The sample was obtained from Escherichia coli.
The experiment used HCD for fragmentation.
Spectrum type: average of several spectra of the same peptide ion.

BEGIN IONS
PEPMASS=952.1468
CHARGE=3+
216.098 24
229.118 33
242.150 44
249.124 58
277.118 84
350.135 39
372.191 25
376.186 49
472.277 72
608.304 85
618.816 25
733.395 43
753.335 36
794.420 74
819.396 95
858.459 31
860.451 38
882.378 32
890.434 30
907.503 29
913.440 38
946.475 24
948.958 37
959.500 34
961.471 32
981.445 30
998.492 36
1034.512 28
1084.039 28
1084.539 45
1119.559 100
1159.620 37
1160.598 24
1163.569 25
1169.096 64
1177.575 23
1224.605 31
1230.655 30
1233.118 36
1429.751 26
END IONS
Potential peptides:
1. EFIQVAEEAEKDFRDLLNVPSNYK - high
Molecular formula: C128H196N32O42 | Matched intensity: 36% | Bond coverage: 7 of 23 | Order not fixed by the main ion series: E1-F2, E7-D12, F13-V19, P20-K24
Assignments:
* 249.124 = a2
* 277.118 = b2
* 372.191 = b3-H2O
* 608.304 = y5
* 733.395 = y12++
* 1084.039 = y18++
* 1084.539 = y18++ M+1
* 1119.559 = y19++
* 1169.096 = y20++
* 1224.605 = y21-NH3++
* 1233.118 = y21++